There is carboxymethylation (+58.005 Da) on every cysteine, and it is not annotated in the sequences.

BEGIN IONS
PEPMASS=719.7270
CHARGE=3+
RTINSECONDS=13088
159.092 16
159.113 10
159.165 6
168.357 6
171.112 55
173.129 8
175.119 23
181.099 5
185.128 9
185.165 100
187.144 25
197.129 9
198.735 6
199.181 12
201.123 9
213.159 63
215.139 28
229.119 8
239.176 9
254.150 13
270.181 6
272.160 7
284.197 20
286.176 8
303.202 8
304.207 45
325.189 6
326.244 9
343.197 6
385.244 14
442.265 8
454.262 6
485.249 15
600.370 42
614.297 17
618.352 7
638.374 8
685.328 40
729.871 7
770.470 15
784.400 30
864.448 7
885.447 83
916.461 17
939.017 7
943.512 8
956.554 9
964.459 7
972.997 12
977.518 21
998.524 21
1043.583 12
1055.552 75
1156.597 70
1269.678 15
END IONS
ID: VLISSQDVLHSWAVPSLGVK plus a sodium ion in place of a proton (+21.982 Da), site not determined
Match confidence: 0.90
Precursor neutral mass: 2156.159 Da
Fragment annotation:
- y3, 303.202
- y6, 600.370
- y8, 770.470
- y9, 956.554
- y10, 1043.583
- y17++, 916.461
- y18++, 972.997
- b2, 213.159
- b3, 326.244
- b8, 864.448
- b9, 977.518
- b13++, 729.871
- y3-NH3, 286.176
- a2, 185.165
- internal LGV, 270.181
- internal PSLGV, 454.262
- immonium W, 159.092

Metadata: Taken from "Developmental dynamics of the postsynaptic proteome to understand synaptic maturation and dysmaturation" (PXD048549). Species listed for the study: Callithrix jacchus and Mus musculus. Postsynaptic density purified by differential and sucrose gradient centrifugation; reduction, carboxymethylation, desalting, trypsin digestion; nano-LC C18 250 min gradient on Q Exactive HF-X, positive mode, top-10 data-dependent acquisition, label-free quantification. Sample conditions: health: normal; time: adult; extract: postsynaptic density fraction. Protein digestion was performed with trypsin. The measurements used Q Exactive HF-X as the mass spectrometer and HCD for fragmentation.